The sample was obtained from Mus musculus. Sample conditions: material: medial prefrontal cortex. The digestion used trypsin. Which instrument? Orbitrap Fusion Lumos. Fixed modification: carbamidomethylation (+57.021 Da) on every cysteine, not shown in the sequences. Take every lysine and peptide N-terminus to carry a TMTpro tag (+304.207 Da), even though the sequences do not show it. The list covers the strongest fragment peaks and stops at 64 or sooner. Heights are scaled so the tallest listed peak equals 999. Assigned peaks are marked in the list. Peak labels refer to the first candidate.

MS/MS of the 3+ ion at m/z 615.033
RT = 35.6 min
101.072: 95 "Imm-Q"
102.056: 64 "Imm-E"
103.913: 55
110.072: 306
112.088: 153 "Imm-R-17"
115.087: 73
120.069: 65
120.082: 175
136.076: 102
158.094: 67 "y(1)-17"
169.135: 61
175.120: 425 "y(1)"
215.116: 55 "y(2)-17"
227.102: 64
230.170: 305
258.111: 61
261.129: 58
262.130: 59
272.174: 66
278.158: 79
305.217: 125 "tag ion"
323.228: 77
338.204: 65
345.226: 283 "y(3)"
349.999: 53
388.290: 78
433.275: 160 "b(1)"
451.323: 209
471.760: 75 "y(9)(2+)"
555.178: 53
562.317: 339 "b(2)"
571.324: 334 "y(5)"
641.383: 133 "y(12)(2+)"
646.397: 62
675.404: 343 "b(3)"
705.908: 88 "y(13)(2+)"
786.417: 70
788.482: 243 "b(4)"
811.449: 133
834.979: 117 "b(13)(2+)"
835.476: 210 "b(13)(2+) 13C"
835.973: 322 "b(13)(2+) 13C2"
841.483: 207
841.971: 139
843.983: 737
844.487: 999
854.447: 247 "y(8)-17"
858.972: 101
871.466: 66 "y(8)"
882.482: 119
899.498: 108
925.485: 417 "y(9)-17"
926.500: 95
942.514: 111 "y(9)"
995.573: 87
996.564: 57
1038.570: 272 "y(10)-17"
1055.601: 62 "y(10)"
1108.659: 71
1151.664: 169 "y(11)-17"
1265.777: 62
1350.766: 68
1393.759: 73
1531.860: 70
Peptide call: QELLLAGSRPELGR
Estimated probability: 0.99
Modified residues: only the fixed ones | Formula: C74[13C]7H140N22[15N]2O24 | Bond coverage: 9 of 13 | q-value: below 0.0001 | Protein: Laforin (Epm2a, Q9WUA5) | Protein's organism: Mus musculus | Precursor neutral mass: 1842.077 Da | Order not fixed by the main ion series: G7-R9, P10-E11, L12-G13